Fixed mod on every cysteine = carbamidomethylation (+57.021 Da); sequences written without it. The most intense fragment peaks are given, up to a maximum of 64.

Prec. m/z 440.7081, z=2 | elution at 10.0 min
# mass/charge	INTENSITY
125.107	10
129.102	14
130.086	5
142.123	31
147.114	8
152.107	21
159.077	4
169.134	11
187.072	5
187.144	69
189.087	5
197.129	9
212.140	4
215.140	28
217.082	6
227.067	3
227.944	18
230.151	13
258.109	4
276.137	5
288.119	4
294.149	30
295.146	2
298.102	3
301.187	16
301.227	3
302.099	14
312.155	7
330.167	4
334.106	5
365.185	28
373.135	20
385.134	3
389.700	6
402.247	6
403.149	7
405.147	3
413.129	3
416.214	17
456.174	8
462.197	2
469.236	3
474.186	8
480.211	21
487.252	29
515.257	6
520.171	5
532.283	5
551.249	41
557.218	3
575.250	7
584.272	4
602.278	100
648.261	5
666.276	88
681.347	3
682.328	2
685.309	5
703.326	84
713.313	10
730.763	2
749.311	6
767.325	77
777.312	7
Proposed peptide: LTDADAM[Oxidation]K (very high, 99%)
Mods: oxidation on M7
Precursor mass error: +1.0 ppm
Explained intensity: 79%
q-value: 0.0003
Assignments: y1-H2O 129.102, y1-NH3 130.086, y1 147.114, DA-CO internal 159.077, DA internal 187.072, a2 187.144, TD-CO internal 189.087, b2-H2O 197.129, b2 215.140, TD internal 217.082, y2-CH4SO 230.151, ADA internal 258.109, y2-H2O 276.137, TDA internal 288.119, y2 294.149, y3-CH4SO 301.187, DAD internal 302.099, b3-H2O 312.155, b3 330.167, DAM[Oxidation] internal 334.106, y3 365.185, DADA internal 373.135, TDAD internal 403.149, ADAM[Oxidation] internal 405.147, y4-CH4SO 416.214, y4 480.211, y5-CH4SO 487.252, y5 551.249, y6-CH4SO 602.278, y6-H2O 648.261, y6 666.276, y7-CH4SO 703.326, y7-H2O 749.311, y7 767.325

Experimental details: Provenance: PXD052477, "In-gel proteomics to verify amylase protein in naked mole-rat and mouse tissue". Species listed for the study: Mus musculus and Heterocephalus glaber. Digestion was done with trypsin. Fragment spectra were generated by HCD and measured on Orbitrap Exploris 480.